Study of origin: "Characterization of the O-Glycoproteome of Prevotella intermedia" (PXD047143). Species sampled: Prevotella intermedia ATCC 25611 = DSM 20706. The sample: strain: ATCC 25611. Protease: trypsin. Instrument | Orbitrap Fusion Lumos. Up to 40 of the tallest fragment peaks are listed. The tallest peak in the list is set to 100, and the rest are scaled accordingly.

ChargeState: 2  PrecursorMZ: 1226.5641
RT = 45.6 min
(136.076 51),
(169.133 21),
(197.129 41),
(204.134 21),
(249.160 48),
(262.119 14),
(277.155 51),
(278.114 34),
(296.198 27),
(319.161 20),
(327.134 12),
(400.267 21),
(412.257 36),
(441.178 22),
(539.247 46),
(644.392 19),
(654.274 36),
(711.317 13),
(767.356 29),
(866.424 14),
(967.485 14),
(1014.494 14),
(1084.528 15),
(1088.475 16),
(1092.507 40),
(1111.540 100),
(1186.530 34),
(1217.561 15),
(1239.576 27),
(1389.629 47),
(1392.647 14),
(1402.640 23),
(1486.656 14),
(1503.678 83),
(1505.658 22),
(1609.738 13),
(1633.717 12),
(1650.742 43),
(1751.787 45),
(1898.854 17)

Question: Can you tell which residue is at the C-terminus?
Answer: K, that is, lysine.

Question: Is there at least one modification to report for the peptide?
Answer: Yes, the peptide is modified: carbamidomethylation on C13.

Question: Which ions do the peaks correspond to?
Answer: [(400.267, "y3"), (644.392, "y5"), (967.485, "y7"), (1111.540, "y9"), (1389.629, "y11"), (1503.678, "y12"), (1650.742, "y13"), (1751.787, "y14"), (1898.854, "y15"), (277.155, "b2"), (1486.656, "y12-NH3"), (1633.717, "y13-NH3"), (249.160, "a2"), (1217.561, "precursor-H2O++"), (262.119, "NF internal"), (278.114, "YN internal"), (327.134, "YY internal"), (441.178, "YYN internal"), (136.076, "Y immonium")]

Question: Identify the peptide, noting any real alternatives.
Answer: IYYNFTFNYDGSC[Carbamidomethyl]YMLRPK (99%)

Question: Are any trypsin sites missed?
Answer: No.

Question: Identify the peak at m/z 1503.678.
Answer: What appears at m/z 1503.678 is y12, namely the last 12 residues (NYDGSCYMLRPK), charge 1+.

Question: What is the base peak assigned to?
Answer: At m/z 1111.540: y9, corresponding to the last 9 residues (GSCYMLRPK), charge 1+.

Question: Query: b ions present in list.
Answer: b2.